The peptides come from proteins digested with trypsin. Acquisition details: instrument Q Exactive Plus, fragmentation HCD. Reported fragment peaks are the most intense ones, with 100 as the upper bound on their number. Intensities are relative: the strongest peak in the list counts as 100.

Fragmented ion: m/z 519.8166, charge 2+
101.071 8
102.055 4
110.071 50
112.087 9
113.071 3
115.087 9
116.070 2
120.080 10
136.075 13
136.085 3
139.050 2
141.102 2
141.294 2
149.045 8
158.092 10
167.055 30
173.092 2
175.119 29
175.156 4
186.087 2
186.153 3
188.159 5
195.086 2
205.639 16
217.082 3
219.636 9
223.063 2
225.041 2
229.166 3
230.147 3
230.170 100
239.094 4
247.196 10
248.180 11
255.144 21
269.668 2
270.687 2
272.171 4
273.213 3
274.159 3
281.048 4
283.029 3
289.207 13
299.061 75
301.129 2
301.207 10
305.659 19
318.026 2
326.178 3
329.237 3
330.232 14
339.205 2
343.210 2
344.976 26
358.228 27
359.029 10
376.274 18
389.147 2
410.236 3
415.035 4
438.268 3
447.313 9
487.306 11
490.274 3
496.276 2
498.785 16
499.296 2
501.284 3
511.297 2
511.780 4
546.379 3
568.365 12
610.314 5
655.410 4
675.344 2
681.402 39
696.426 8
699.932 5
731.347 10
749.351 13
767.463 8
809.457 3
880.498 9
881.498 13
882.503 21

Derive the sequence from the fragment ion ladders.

Precursor m/z = 519.8166, charge = 2+, neutral mass = 1037.619 Da.

y ions, from the C-terminus, starting at water plus a proton (19.018):
y1 175.119: +156.101 = R
y2 272.171: +97.052 = P
y3 343.210: +71.039 = A
y(n) 681.402: +338.192 = a gap, left open
Last y -> MH+ (whole peptide): 357.22 = Q with the terminal +229.16

b ions, from the N-terminus, starting at a proton (1.007):
b1 358.228: +357.221 = Q with the terminal +229.16
b3 568.365: +210.137 = a gap that fits L/I + P (order open)
b4 696.426: +128.061 = Q
b5 767.463: +71.037 = A
Subtract the last b ion from the whole peptide (MH+, less water): 253.15 = a gap that fits P + R (order open)

Partial sequence: [TMT6plex]-Q<210.137>QAPR.

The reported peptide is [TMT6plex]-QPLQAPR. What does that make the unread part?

Gap 210.137 -> PL (210.137)
Whole peptide: calculated 1037.618 Da, measured 1037.619.

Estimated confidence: 0.99
Matched peaks: 101.071 [imm(Q)] | 112.087 [imm(R-NH3)] | 158.092 [y1-NH3] | 175.119 [y1] | 230.170 [intact tag] | 255.144 [y2-NH3] | 272.171 [y2] | 326.178 [y3-NH3] | 330.232 [a1] | 339.205 [int. PLQ] | 343.210 [y3] | 358.228 [b1] | 511.297 [p-NH3++] | 568.365 [b3] | 681.402 [y6] | 696.426 [b4] | 767.463 [b5]